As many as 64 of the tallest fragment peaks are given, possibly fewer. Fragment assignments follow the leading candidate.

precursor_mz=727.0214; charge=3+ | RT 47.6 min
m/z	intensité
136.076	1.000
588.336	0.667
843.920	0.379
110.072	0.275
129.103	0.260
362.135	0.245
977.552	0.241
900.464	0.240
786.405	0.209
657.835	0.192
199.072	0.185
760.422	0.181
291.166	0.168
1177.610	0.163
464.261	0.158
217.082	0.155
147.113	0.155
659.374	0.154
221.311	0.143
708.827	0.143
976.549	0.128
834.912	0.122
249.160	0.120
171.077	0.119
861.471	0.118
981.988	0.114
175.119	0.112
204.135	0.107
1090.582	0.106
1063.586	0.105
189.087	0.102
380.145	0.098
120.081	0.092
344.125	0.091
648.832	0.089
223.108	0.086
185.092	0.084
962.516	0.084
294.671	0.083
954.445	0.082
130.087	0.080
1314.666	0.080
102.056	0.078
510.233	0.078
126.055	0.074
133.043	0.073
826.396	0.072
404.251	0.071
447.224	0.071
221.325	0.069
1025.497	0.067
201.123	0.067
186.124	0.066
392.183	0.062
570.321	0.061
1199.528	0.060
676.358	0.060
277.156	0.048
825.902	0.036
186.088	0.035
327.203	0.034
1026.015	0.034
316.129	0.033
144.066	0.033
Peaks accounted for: 147.113 (y1 +K), 204.135 (y2 +G), 291.166 (y3 +S), 404.251 (y4 +L), 588.336 (y6 +PS), 294.671 (y6++), 659.374 (y7 +A), 760.422 (y8 +T), 861.471 (y9 +T), 962.516 (y10 +T), 1090.582 (y12 +GA), 1177.610 (y13 +S), 1314.666 (y14 +H), 657.835 (y14++), 786.405 (y17++ +SGI), 843.920 (y18++ +D), 900.464 (y19++ +L), 981.988 (y20++ +Y), 217.082 (b2 +Q[Deamidated]S), 380.145 (b3 +Y), 129.103 (y1-H2O), 130.087 (y1-NH3), 186.124 (y2-H2O), 570.321 (y6-H2O), 648.832 (y14-H2O++), 834.912 (y18-H2O++), 199.072 (b2-H2O), 362.135 (b3-H2O), 1199.528 (b12-H2O), 102.056 (a1), 189.087 (a2), 185.092 (internal-PS), 201.123 (internal-SL), 249.160 (internal-YL-CO), 277.156 (internal-YL), 392.183 (internal-YLD), 110.072 (imm H), 136.076 (imm Y)
Possible identities:
  Q[Deamidated]SYLDSGIHSGATTTAPSLSGK 0.99
PTMs: deamidation on Q1; Source protein: Catenin beta-1 (CTNNB1, P35222); Position in protein: 28-49; Precursor neutral mass: 2178.042 Da

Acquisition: Source species: Homo sapiens. Recorded for this sample: material: kidney tissue; method: LC-MS/MS, Q Exactive HF. Method used for fragmentation: HCD.